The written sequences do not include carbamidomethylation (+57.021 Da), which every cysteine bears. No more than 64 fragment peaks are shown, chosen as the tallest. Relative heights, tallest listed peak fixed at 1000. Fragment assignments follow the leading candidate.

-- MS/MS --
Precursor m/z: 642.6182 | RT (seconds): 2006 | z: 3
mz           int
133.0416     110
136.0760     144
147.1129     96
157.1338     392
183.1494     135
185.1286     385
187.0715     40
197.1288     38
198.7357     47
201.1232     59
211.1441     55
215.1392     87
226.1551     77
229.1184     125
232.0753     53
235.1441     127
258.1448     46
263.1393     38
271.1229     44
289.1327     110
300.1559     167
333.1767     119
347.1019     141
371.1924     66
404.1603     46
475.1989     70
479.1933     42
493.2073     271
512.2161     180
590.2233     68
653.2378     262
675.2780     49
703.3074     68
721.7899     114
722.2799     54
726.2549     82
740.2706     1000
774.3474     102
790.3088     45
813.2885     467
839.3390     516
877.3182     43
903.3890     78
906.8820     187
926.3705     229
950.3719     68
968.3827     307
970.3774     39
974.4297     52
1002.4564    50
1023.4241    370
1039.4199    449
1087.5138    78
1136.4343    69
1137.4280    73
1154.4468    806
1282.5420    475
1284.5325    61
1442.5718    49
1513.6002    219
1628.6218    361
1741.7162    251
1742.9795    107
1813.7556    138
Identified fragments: [(147.1129, "y1 +K"), (333.1767, "y3 +GE"), (493.2073, "y4 +C"), (653.2378, "y5 +C"), (740.2706, "y6 +S"), (839.3390, "y7 +V"), (968.3827, "y8 +E"), (1039.4199, "y9 +A"), (1154.4468, "y10 +D"), (1282.5420, "y11 +K"), (1442.5718, "y12 +C"), (721.7899, "y12²⁺"), (1513.6002, "y13 +A"), (1628.6218, "y14 +D"), (1741.7162, "y15 +L"), (906.8820, "y16²⁺ +A"), (185.1286, "b2 +IA"), (1087.5138, "b10"), (258.1448, "y2-H2O"), (475.1989, "y4-H2O"), (950.3719, "y8-H2O"), (1136.4343, "y10-H2O"), (1137.4280, "y10-NH3"), (157.1338, "a2"), (187.0715, "int DA"), (201.1232, "int LD-CO"), (229.1184, "int LD"), (232.0753, "int AC"), (289.1327, "int CK"), (300.1559, "int ALD"), (347.1019, "int DAC"), (371.1924, "int ALDA"), (404.1603, "int CKD"), (133.0416, "immonium C(cam)")]
Possible peptides:
- IALDACKDAEVSCCGEK (99%)
Chemical formula: C76H128N22O30S3; Calculated monoisotopic mass: 1924.8329 Da; Intensity explained: 71%; Cleavages seen: 15 of 16; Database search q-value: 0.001; Protein match: Desulfoferrodoxin (dfx, A0A0B7GX85); Position in protein: 18-34; Peptide ends: one end was not made by the enzyme

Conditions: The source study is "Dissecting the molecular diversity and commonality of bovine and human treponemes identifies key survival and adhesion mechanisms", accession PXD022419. Peptides were produced with trypsin as the protease. Instrument of acquisition: Q Exactive.